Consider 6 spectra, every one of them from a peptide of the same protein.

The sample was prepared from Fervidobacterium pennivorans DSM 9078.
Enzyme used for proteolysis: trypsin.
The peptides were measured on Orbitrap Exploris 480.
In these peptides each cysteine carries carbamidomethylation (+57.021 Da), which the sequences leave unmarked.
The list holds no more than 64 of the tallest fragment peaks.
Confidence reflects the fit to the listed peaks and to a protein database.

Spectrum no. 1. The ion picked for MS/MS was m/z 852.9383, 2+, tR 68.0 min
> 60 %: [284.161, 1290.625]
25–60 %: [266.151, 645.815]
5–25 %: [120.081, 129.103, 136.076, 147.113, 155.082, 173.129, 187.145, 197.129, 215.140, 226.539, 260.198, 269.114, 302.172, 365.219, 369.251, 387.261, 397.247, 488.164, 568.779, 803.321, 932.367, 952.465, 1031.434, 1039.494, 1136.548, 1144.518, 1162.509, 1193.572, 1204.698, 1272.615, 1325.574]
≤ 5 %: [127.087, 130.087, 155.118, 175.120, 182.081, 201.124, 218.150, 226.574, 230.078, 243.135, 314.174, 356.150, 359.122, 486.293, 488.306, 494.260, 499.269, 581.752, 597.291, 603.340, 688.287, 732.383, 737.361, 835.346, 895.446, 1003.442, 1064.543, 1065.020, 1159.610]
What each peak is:
- y1 +K, 147.113
- y2 +L, 260.198
- y4 +EV, 488.306
- y5 +D, 603.340
- y6 +E, 732.383
- y7 +Y, 895.446
- y8 +G, 952.465
- y9 +S, 1039.494
- y10 +P, 1136.548
- y10 2+, 568.779
- y11 +G, 1193.572
- y11 2+, 597.291
- y12 +P, 1290.625
- y12 2+, 645.815
- b2 +LT, 215.140
- b3 +S, 302.172
- y1-H2O, 129.103
- y1-NH3, 130.087
- y12-H2O, 1272.615
- y14-NH3 2+, 737.361
- b2-H2O, 197.129
- b3-H2O, 284.161
- b4-H2O, 397.247
- a2, 187.145
- int(PG-CO), 127.087
- int(PG), 155.082
- int(SI-CO), 173.129
- int(SI), 201.124
- int(IPGP), 365.219
- Imm-Y, 136.076
Peptide matches: {"LTSIPGPSGYEDEVLK": 0.99}

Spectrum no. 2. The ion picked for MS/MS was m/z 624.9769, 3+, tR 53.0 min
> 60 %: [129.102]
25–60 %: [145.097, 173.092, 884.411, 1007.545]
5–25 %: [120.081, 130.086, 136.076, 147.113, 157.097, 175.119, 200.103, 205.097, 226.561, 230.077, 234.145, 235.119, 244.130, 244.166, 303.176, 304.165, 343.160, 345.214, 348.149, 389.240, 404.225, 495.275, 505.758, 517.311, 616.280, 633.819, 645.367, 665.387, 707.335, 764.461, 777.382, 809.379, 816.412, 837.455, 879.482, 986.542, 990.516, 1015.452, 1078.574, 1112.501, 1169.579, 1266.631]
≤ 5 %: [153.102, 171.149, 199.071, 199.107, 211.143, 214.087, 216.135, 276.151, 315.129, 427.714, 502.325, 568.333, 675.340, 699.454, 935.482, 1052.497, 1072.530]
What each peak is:
- y1 +K, 147.113
- y2 +S, 234.145
- y9, 1072.530
- y10 +P, 1169.579
- y11 +P, 1266.631
- y11 2+, 633.819
- y12 2+ +M(ox), 707.335
- y14 2+ +GF, 809.379
- b2 +GV, 157.097
- y1-NH3, 130.086
- y2-H2O, 216.135
- y3-H2O 2+, 173.092
- y12-CH4SO 2+, 675.340
- y14-CH4SO 2+, 777.382
- a2, 129.102
- int(VGF), 304.165
- Imm-F, 120.081
Peptide matches: {"GVVGFM(ox)PPHLQTTEESK": 0.99}

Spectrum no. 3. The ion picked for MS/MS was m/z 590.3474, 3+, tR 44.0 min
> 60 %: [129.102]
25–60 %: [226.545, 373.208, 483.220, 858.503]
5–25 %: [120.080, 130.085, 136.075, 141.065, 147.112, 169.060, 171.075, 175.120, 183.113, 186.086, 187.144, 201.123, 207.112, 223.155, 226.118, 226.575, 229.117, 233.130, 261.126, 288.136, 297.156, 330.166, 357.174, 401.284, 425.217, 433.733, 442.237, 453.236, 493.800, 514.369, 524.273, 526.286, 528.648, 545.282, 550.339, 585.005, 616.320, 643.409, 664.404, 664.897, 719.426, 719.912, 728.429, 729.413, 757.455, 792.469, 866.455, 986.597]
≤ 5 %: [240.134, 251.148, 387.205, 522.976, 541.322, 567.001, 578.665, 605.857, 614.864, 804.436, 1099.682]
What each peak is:
- y1 +R, 175.120
- y3 +LL, 401.284
- y4 +L, 514.369
- y5 +E, 643.409
- y6 +N, 757.455
- y7 +T, 858.503
- y8 +K, 986.597
- y8 2+, 493.800
- y9 +L, 1099.682
- y9 2+, 550.339
- y10 2+ +E, 614.864
- y11 2+ +V, 664.404
- y12 2+ +Q, 728.429
- y13 2+ +K, 792.469
- y13 3+, 528.648
- b2 +AN, 186.086
- b4 +KQ, 442.237
- y10-H2O 2+, 605.857
- y12-H2O 2+, 719.426
- y12-NH3 2+, 719.912
- b2-NH3, 169.060
- b3-NH3, 297.156
- b4-NH3, 425.217
- b5-NH3, 524.273
- int(QVE), 357.174
Peptide matches: {"ANKQVELKTNELLLR": 0.99}

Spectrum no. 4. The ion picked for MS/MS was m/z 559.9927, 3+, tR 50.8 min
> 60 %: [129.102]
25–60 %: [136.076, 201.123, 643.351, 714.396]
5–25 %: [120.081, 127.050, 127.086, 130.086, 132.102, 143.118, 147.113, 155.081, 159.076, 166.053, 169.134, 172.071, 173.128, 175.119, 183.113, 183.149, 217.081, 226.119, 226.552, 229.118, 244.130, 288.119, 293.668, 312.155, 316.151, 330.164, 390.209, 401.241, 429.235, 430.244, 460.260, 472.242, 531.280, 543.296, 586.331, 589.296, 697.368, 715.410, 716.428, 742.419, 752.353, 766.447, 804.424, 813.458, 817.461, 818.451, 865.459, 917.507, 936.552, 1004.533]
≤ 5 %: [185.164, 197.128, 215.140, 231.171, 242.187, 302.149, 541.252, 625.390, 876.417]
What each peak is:
- y1 +R, 175.119
- y3 +TN, 390.209
- y5 +PV, 586.331
- y5 2+, 293.668
- y6 +G, 643.351
- y7 +V, 742.419
- y8 +A, 813.458
- b2 +IK, 242.187
- b8, 766.447
- b10 +VA, 936.552
- b3-H2O 2+, 169.134
Peptide matches: {"IKIGEGPAVAVGPVTNR": 0.99}

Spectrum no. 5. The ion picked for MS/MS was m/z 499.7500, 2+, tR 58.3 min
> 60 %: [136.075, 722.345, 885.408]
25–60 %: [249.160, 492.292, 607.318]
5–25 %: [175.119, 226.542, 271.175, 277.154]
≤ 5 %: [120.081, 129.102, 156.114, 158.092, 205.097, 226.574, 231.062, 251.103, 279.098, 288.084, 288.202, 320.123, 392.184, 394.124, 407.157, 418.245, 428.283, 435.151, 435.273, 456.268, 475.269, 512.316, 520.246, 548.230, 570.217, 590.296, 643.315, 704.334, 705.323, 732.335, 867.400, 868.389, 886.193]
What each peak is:
- y1 +R, 175.119
- y2 +L, 288.202
- y3 +F, 435.273
- y4 +G, 492.292
- y5 +D, 607.318
- y6 +D, 722.345
- y7 +Y, 885.408
- b2 +IY, 277.154
- b3 +D, 392.184
- y1-NH3, 158.092
- y2-NH3, 271.175
- y3-NH3, 418.245
- y4-NH3, 475.269
- y5-NH3, 590.296
- y6-H2O, 704.334
- y6-NH3, 705.323
- y7-H2O, 867.400
- y7-NH3, 868.389
- a2, 249.160
- int(GF), 205.097
- int(DD), 231.062
- int(YD-CO), 251.103
- int(YD), 279.098
- int(DDG), 288.084
- int(DGF), 320.123
- int(YDD), 394.124
- int(DDGF), 435.151
- Imm-F, 120.081
- Imm-Y, 136.075
Peptide matches: {"IYDDGFLR": 0.99}

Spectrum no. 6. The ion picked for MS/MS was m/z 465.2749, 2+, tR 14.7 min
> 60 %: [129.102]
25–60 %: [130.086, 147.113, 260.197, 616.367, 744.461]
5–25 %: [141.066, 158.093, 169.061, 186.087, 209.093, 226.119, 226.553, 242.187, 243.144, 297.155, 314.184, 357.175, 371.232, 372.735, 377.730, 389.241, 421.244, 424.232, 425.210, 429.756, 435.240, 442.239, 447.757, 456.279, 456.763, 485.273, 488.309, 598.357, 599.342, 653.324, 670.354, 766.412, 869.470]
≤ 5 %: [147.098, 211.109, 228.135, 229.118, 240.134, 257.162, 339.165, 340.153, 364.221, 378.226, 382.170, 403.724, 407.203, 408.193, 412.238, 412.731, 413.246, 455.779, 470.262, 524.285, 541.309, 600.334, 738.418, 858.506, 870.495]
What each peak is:
- y1 +K, 147.113
- y2 +L, 260.197
- y3 +E, 389.241
- y4 +V, 488.309
- y5 +Q, 616.367
- y6 +K, 744.461
- y6 2+, 372.735
- y7 +N, 858.506
- y7 2+, 429.756
- b2 +AN, 186.087
- b3 +K, 314.184
- b4 +Q, 442.239
- b5 +V, 541.309
- b6 +E, 670.354
- y1-H2O, 129.102
- y1-NH3, 130.086
- y2-H2O, 242.187
- y3-H2O, 371.232
- y5-H2O, 598.357
- y5-NH3, 599.342
- y6-NH3 2+, 364.221
- y7-NH3 2+, 421.244
- b2-NH3, 169.061
- b3-NH3, 297.155
- b4-H2O, 424.232
- b4-NH3, 425.210
- b5-NH3, 524.285
- b6-NH3, 653.324
- b7-NH3, 766.412
- a2, 158.093
- precursor-NH3 2+, 456.763
- int(VE-H2O), 211.109
- int(QV), 228.135
- int(VE), 229.118
- int(NK), 243.144
- int(KQ), 257.162
- int(QVE-H2O), 339.165
- int(QVE), 357.175
- int(QVEL), 470.262
- int(KQVE), 485.273
Peptide matches: {"ANKQVELK": 0.99}

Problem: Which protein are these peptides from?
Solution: Peptidase family protein (Ferpe_1345, H9UD29).

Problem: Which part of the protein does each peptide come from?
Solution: ANKQVELK (2-9), ANKQVELKTNELLLR (2-16), LTSIPGPSGYEDEVLK (17-32), IYDDGFLR (80-87), GVVGFMPPHLQTTEESK (115-131), IKIGEGPAVAVGPVTNR (246-262).

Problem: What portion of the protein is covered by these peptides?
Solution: 73 out of 358 residues (20%).